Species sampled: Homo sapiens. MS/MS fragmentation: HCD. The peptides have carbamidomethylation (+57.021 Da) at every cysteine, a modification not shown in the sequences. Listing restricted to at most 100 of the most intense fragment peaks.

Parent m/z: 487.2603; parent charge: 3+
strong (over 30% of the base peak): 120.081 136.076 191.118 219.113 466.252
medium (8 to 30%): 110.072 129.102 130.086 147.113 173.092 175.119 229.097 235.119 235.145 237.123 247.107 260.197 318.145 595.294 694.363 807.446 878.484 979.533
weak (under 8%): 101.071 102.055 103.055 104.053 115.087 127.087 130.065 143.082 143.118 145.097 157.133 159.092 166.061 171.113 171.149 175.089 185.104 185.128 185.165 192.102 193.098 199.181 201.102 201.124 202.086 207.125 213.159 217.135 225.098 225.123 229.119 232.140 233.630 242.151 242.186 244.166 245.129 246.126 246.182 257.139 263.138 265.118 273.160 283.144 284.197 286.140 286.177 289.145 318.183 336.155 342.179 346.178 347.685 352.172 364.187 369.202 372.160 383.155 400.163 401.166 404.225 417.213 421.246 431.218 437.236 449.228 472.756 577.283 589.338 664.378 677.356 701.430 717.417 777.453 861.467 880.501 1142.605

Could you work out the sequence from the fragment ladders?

The precursor at m/z 487.2603 with charge 3+ has a neutral mass of 1458.759 Da.

y series read C-terminus first; origin at water plus a proton (19.018):
y1 175.119: +156.101 = R
y2 232.140: +57.021 = G
y3 369.202: +137.062 = H
y4 466.252: +97.050 = P
y5 595.294: +129.042 = E
y6 694.363: +99.069 = V
y7 807.446: +113.083 = L/I
y8 878.484: +71.038 = A
y9 979.533: +101.049 = T
y10 1142.605: +163.072 = Y
From the final y ion to the whole peptide (MH+): 317.16 = a stretch of undetermined residues

For the b series, read from the N-terminus and start from a proton (1.007):
b2 219.113: +218.106 = maybe A + F; order not shown
b3 318.183: +99.070 = V

Putting the steps together: {218.106}VYTALVEPHGR. This is not a full sequence. Any L could be I.

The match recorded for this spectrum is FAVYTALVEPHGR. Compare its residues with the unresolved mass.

- FA: calculated 218.106, observed 218.106
Its calculated mass is 1458.762 Da, and the precursor gives 1458.759.

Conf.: very strong
Fragment assignments: 102.055 [imm(E)]; 110.072 [imm(H)]; 120.081 [imm(F)]; 136.076 [imm(Y)]; 143.118 [internal-AV-28]; 145.097 [internal-TA-28]; 157.133 [internal-AL-28]; 171.113 [internal-AV]; 173.092 [internal-TA]; 175.119 [y1]; 185.104 [y3^2]; 185.128 [internal-AL]; 185.165 [internal-LV-28]; 191.118 [a2]; 201.102 [b2-18]; 201.124 [internal-VE-28]; 207.125 [internal-PH-28]; 213.159 [internal-LV]; 219.113 [b2]; 229.119 [internal-VE]; 232.140 [y2]; 233.630 [y4^2]; 235.119 [internal-PH]; 235.145 [internal-VY-28]; 237.123 [internal-YT-28]; 247.107 [internal-YT-18]; 263.138 [internal-VY]; 265.118 [internal-YT]; 284.197 [internal-ALV]; 286.177 [internal-TAL]; 289.145 [y5-18^2]; 318.145 [internal-YTA-18]; 318.183 [b3]; 336.155 [internal-YTA]; 346.178 [internal-VYT-18]; 347.685 [y6^2]; 352.172 [y3-17]; 364.187 [internal-VYT]; 369.202 [y3]; 404.225 [y7^2]; 449.228 [y4-17]; 466.252 [y4]; 577.283 [y5-18]; 595.294 [y5]; 694.363 [y6]; 807.446 [y7]; 878.484 [y8]; 979.533 [y9]; 1142.605 [y10]